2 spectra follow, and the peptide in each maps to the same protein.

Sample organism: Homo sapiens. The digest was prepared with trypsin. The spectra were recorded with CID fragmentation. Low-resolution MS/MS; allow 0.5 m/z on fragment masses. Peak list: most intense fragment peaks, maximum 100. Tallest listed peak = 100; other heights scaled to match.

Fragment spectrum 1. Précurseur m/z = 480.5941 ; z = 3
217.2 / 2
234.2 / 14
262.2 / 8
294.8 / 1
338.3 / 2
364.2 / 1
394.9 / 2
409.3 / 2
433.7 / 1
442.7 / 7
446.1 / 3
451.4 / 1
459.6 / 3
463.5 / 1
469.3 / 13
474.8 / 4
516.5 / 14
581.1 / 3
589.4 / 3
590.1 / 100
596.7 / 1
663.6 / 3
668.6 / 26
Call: NFFNELSHK(tmtpro) 99%
Fragment matches: 394.9 y4^2, 459.6 y5^2, 516.5 y6^2, 590.1 y7^2, 663.6 y8^2, 442.7 y8^3, 409.3 b3, 234.2 a2, 262.2 b2 or b4^2, 474.8 precursor-H2O^3

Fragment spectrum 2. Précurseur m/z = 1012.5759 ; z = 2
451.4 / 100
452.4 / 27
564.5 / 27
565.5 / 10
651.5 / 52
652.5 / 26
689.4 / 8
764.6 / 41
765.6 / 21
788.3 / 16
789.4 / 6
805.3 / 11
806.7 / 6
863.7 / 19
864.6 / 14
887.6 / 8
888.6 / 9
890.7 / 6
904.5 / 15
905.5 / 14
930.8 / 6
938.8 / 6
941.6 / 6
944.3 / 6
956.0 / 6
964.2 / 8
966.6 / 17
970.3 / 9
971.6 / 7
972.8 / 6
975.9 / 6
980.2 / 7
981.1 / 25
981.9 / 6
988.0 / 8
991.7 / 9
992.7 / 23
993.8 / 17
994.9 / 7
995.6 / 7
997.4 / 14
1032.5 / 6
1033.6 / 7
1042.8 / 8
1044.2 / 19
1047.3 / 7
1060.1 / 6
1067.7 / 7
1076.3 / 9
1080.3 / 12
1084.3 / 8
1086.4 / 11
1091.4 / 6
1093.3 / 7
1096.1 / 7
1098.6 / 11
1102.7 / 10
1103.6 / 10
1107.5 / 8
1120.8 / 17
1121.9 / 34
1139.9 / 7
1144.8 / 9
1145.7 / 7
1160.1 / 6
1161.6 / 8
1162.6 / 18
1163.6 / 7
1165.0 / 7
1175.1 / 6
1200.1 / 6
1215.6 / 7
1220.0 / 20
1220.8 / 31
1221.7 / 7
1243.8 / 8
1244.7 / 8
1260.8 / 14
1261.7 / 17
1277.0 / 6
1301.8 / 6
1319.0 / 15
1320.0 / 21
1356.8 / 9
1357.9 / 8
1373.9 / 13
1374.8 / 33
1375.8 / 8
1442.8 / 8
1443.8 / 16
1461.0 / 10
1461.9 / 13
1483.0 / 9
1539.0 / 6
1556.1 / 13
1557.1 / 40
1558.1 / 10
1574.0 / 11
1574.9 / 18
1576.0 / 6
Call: SGGVNQYVVQEVLSIK(tmtpro) 99%
Fragment matches: 451.4 y1, 564.5 y2, 651.5 y3, 764.6 y4, 863.7 y5, 992.7 y6, 1120.8 y7, 1220.0 y8, 1319.0 y9, 904.5 b9, 1032.5 b10, 1161.6 b11, 1260.8 b12, 1373.9 b13, 1574.0 b15, 1301.8 y9-NH3, 689.4 b7-NH3, 887.6 b9-NH3, 1356.8 b13-NH3, 1442.8 b14-H2O, 1443.8 b14-NH3, 452.4 y1 13C, 565.5 y2 13C, 652.5 y3 13C, 765.6 y4 13C, 993.8 y6 13C, 1357.9 b13-NH3 13C

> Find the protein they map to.
Condensin complex subunit 1 (NCAPD2, Q15021).

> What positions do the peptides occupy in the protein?
SGGVNQYVVQEVLSIK (20-35), NFFNELSHK (1151-1159).

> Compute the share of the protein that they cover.
The sequence coverage is 25 of 1401 residues, equal to 2%.